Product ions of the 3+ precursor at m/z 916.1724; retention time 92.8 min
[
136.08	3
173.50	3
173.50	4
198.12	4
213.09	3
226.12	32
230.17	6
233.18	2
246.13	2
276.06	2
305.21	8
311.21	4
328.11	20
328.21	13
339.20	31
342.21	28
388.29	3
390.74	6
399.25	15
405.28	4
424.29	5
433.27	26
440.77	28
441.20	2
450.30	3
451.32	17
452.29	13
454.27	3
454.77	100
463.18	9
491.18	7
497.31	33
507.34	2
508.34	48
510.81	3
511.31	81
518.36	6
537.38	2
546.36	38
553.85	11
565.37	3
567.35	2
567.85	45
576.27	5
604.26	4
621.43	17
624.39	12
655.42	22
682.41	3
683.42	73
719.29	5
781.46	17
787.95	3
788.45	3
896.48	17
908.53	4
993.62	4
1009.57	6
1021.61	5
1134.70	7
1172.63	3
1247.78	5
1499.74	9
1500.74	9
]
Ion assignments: y1 = 451.32, y2 = 508.34, y3 = 621.43, y4 = 781.46, y5 = 896.48, y6 = 1009.57, y7 = 1172.63, y10 = 1499.74, b1 = 433.27, b2 = 546.36, b3 = 683.42, b3²⁺ = 342.21, b4²⁺ = 390.74, b5 = 908.53, b5²⁺ = 454.77, b6 = 1021.61, b6²⁺ = 511.31, b7 = 1134.70, b7²⁺ = 567.85, b8 = 1247.78, b8²⁺ = 624.39, b11²⁺ = 787.95, a1 = 405.28, a2 = 518.36, a3 = 655.42, a6 = 993.62, int. PQ-CO = 198.12, int. PD = 213.09, int. PQ = 226.12, int. DC(cam) = 276.06, int. PDD = 328.11, int. PQL = 339.20, int. LPDD = 441.20, int. PQLL = 452.29, int. PDDY = 491.18, int. PQLLL = 565.37, int. PDDYL = 604.26, int. PDDYLD = 719.29, imm(Y) = 136.08, intact tag = 305.21, b11²⁺ 13C = 788.45, y10 13C = 1500.74
Shortlist: {"(tmtpro)-QLHPQLLLPDDYLDC(cam)LGK(tmtpro)": "confident"}
PTMs: a TMTpro tag on the N-terminus, carbamidomethylation on C15 and a TMTpro tag on K18 | Elemental formula: C112[13C]14H202N26[15N]4O35S | Precursor mass error: -2.4 ppm | Explained intensity: 82% | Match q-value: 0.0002 | Species: Rattus norvegicus | Order taken from the database: P9-D11

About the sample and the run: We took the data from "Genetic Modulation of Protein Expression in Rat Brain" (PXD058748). The analysed material came from Rattus norvegicus. Experimental condition: material: whole brain. Protease for the digest: trypsin. Run on Orbitrap Fusion, fragmented with HCD.